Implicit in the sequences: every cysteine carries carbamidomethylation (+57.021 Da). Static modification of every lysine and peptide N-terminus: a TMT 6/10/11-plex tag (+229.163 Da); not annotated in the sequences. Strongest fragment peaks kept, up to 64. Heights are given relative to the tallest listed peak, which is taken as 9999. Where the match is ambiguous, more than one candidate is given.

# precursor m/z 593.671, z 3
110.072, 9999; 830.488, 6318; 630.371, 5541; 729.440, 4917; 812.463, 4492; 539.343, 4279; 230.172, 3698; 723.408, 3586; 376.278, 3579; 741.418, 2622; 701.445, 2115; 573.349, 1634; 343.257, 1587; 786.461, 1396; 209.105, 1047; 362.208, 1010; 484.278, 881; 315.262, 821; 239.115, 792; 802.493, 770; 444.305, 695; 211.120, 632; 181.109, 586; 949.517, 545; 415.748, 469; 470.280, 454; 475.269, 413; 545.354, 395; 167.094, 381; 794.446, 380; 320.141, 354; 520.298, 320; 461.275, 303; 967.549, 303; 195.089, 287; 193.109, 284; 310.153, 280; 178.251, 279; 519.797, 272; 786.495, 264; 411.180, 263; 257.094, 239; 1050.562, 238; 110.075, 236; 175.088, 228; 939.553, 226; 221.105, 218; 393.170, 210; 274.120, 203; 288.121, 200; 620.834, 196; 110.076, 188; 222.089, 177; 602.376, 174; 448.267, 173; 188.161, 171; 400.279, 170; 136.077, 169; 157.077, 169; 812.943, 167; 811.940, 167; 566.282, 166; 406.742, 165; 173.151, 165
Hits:
#1 ITEGVTHAW[Oxidation]YK - 90%
Modified residues: oxidation on W9 | Elemental formula: C77[13C]8H129N17[15N]2O22 | Intensity explained: 89% | Bonds covered: 10 of 10 | Protein match: Hydrogen:quinone oxidoreductase (Dhaf_2742, B8FWF6) | Taxon: Desulfitobacterium hafniense | Measured neutral mass: 1777.991 Da
Assignments: 376.28 -> y1 +K | 539.34 -> y2 +Y | 741.42 -> y3 +W[Oxidation] | 812.46 -> y4 +A | 949.52 -> y5 +H | 1050.56 -> y6 +T | 343.26 -> b1 +I | 444.31 -> b2 +T | 573.35 -> b3 +E | 630.37 -> b4 +G | 729.44 -> b5 +V | 830.49 -> b6 +T | 967.55 -> b7 +H | 484.28 -> b7++ | 519.80 -> b8++ +A | 620.83 -> b9++ +W[Oxidation] | 723.41 -> y3-H2O | 794.45 -> y4-H2O | 475.27 -> b7-H2O++ | 315.26 -> a1 | 545.35 -> a3 | 602.38 -> a4 | 701.45 -> a5 | 802.49 -> a6 | 939.55 -> a7 | 181.11 -> int(HA-CO) | 209.11 -> int(HA) | 211.12 -> int(TH-CO) | 221.11 -> int(TH-H2O) | 239.12 -> int(TH) | 274.12 -> int(AW[Oxidation]) | 288.12 -> int(TEG) | 310.15 -> int(THA) | 411.18 -> int(HAW[Oxidation]) | 110.07 -> Imm-H | 136.08 -> Imm-Y | 230.17 -> tag ion | 520.30 -> b8++ iso1

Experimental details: The origin of the sample is Desulfitobacterium hafniense DCB-2. Experimental condition: strain: DCB-2; material: cells; extract: OFF-Gel peptide fraction; fraction: 09. The digest was prepared with trypsin. The instrument in this experiment was Orbitrap Fusion Lumos; ions were fragmented by HCD.